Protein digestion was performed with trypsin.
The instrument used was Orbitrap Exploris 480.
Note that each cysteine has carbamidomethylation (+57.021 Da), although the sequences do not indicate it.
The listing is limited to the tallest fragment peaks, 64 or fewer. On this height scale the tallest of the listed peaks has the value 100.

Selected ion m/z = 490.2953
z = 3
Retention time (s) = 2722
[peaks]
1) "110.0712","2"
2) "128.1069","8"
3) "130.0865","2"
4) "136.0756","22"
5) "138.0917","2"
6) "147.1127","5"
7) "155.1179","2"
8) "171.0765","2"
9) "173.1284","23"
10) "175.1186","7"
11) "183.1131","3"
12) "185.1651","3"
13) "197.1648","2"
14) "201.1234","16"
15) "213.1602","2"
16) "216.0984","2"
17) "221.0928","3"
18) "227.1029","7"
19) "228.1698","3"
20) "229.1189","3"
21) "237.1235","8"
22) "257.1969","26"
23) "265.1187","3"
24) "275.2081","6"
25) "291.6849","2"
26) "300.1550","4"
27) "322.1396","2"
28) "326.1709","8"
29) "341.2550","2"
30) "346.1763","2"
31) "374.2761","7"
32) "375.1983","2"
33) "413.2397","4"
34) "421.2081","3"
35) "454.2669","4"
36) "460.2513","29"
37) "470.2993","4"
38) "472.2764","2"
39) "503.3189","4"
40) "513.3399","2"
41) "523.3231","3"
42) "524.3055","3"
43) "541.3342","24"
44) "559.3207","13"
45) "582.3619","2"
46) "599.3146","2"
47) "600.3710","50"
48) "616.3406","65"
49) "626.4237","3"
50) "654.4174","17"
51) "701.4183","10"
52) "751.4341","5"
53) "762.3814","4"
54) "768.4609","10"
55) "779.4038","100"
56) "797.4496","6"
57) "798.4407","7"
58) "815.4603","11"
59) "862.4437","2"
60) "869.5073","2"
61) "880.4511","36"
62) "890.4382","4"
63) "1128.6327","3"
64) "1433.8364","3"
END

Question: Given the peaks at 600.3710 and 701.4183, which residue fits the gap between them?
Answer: The gap is 101.0473, which matches threonine (T), residue mass 101.0477.

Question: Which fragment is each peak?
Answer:
* 147.1127 = y(1)
* 275.2081 = y(2)
* 374.2761 = y(3)
* 503.3189 = y(4)
* 600.3710 = y(5)
* 701.4183 = y(6)
* 815.4603 = y(7)
* 1128.6327 = y(10)
* 341.2550 = b(3)
* 470.2993 = b(4)
* 541.3342 = b(5)
* 654.4174 = b(6)
* 768.4609 = b(7)
* 869.5073 = b(8)
* 130.0865 = y(1)-NH3
* 257.1969 = y(2)-H2O
* 582.3619 = y(5)-H2O
* 291.6849 = y(5)-H2O(2+)
* 797.4496 = y(7)-H2O
* 798.4407 = y(7)-NH3
* 523.3231 = b(5)-H2O
* 524.3055 = b(5)-NH3
* 751.4341 = b(7)-NH3
* 513.3399 = a(5)
* 626.4237 = a(6)
* 300.1550 = int VEA
* 326.1709 = int PEV
* 413.2397 = int LVEA
* 454.2669 = int PEVK

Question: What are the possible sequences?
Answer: KLVEALNTPEVKK [confident]

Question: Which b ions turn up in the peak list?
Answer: b3, b4, b5, b6, b7 and b8.

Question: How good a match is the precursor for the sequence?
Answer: -1.4 ppm, based on a calculated m/z of 490.2960.

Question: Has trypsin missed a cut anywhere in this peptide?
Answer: Yes: after K1 and K12 (2 in all).

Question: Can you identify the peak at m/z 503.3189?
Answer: Peak m/z 503.3189 -> y(4): the last 4 residues (EVKK), charge 1+.